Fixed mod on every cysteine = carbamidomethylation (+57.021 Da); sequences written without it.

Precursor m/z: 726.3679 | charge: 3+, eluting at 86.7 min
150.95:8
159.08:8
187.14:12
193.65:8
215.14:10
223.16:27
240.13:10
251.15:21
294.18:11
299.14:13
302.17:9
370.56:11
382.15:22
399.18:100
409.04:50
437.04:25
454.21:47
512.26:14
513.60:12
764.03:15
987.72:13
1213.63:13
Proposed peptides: {"FNHIITDRLQEGAIDCFK": 0.60, "something unlisted": 0.40}
Peak assignments: b3 = 399.18 | y3 = 454.21 | int(HI-CO) = 223.16 | b3-NH3 = 382.15 | int(HI) = 251.15 | b4 = 512.26 | int(IT-CO) = 187.14 | y2 = 294.18 | int(IT) = 215.14

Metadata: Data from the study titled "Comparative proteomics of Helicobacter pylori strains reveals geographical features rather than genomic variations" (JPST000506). Conditions of this sample: organism: Helicobacter pylori. The enzyme used for digestion was trypsin.